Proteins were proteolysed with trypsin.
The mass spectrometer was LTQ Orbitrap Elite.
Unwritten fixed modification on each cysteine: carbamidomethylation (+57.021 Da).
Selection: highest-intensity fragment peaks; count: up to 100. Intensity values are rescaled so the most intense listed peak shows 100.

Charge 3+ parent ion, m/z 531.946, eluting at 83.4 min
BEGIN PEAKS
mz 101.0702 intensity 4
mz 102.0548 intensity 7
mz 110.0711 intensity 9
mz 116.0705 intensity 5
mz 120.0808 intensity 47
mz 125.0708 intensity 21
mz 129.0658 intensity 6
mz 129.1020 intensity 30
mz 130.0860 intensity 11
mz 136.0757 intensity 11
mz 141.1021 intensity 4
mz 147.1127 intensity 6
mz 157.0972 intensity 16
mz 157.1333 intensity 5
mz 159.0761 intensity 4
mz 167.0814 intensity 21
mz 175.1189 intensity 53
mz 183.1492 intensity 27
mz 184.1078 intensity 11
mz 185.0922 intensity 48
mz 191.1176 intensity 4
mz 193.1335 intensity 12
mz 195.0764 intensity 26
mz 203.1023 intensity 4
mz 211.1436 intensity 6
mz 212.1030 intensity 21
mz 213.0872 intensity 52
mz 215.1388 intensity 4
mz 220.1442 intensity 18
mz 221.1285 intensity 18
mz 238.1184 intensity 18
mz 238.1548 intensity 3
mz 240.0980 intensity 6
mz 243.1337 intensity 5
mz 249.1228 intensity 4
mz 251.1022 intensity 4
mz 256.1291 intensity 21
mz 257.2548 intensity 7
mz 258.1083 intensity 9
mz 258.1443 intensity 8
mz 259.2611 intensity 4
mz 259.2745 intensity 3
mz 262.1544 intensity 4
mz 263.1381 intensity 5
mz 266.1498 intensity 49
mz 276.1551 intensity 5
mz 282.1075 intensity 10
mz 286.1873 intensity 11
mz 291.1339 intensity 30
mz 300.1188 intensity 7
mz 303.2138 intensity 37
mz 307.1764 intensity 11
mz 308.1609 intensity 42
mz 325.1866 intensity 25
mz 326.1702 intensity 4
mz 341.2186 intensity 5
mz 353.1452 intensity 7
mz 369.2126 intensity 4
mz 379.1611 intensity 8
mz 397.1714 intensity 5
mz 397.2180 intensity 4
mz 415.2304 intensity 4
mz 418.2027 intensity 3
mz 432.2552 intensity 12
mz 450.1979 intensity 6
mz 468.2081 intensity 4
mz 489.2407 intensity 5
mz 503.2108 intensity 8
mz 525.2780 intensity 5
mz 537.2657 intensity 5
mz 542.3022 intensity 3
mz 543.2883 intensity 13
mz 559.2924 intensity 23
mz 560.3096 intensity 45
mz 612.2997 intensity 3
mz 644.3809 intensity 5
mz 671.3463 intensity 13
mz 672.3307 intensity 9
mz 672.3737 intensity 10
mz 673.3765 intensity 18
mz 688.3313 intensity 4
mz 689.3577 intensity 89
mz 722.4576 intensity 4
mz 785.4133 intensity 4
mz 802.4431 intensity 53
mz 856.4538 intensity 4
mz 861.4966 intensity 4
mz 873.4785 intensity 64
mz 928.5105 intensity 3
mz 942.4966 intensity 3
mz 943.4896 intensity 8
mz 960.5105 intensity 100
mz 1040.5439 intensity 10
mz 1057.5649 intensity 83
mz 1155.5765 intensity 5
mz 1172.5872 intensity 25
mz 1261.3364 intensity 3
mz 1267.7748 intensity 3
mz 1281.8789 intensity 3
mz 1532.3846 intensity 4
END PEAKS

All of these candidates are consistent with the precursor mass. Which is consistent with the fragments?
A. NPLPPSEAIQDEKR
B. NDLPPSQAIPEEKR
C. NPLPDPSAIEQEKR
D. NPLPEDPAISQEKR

C
Ion matches (b and y): 6 for A, 5 for B, 13 for C and 8 for D.

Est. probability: 99%
Assignments: [(175.1189, "y1 +R"), (303.2138, "y2 +K"), (432.2552, "y3 +E"), (560.3096, "y4 +Q"), (689.3577, "y5 +E"), (802.4431, "y6 +I"), (873.4785, "y7 +A"), (960.5105, "y8 +S"), (1057.5649, "y9 +P"), (1172.5872, "y10 +D"), (212.1030, "b2 +NP"), (325.1866, "b3 +L"), (537.2657, "b5 +PD"), (286.1873, "y2-NH3"), (415.2304, "y3-NH3"), (542.3022, "y4-H2O"), (543.2883, "y4-NH3"), (671.3463, "y5-H2O"), (672.3307, "y5-NH3"), (785.4133, "y6-NH3"), (856.4538, "y7-NH3"), (942.4966, "y8-H2O"), (943.4896, "y8-NH3"), (1040.5439, "y9-NH3"), (195.0764, "b2-NH3"), (307.1764, "b3-H2O"), (308.1609, "b3-NH3"), (184.1078, "a2"), (157.0972, "internal-PS-CO"), (159.0761, "internal-SA"), (167.0814, "internal-PS-H2O"), (183.1492, "internal-PL-CO"), (185.0922, "internal-PS"), (211.1436, "internal-PL"), (213.0872, "internal-PD"), (215.1388, "internal-IE-CO"), (238.1184, "internal-PSA-H2O"), (240.0980, "internal-EQ-H2O"), (243.1337, "internal-IE"), (256.1291, "internal-PSA"), (258.1083, "internal-EQ"), (258.1443, "internal-EK"), (282.1075, "internal-DPS-H2O"), (300.1188, "internal-DPS"), (326.1702, "internal-LPD"), (369.2126, "internal-PSAI"), (397.1714, "internal-PDPS"), (468.2081, "internal-PDPSA"), (101.0702, "immonium Q"), (102.0548, "immonium E")]